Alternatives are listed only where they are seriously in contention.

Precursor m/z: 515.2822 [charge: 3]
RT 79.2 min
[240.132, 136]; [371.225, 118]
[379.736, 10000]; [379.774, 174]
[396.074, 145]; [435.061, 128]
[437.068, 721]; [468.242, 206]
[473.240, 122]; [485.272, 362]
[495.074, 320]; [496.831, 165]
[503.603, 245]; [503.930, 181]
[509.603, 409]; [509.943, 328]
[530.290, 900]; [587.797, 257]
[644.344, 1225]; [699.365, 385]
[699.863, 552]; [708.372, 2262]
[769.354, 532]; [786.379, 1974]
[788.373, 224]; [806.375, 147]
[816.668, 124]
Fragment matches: {"379.736": "y(6)^2", "530.290": "y(8)^2 +WD", "587.797": "y(9)^2 +D", "644.344": "y(10)^2 +L", "708.372": "y(11)^2 +Q", "485.272": "b(4)", "786.379": "b(6) +WD", "371.225": "y(6)-17^2", "699.365": "y(11)-18^2", "699.863": "y(11)-17^2", "240.132": "b(2)-17", "468.242": "b(4)-17", "769.354": "b(6)-17", "509.603": "prec-17^3"}
Candidates:
- KQLDWDVRSIQR - 0.90
PTMs: none
Chemical formula: C67H110N22O20
Calculated mass: 1542.8267 Da
Precursor error: -1.2 ppm
Matched intensity: 86%
From protein: Ceramide synthase 6 (CERS6, Q6ZMG9)
Position in protein: 104-115

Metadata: The sample under study is from Homo sapiens. Sample details: material: peripheral blood mononuclear cells; clinical group: acute myeloid leukemia; extract: HLA-bound peptides (immunoprecipitation). Digestion protocol: none (no protease). Fragmentation | CID.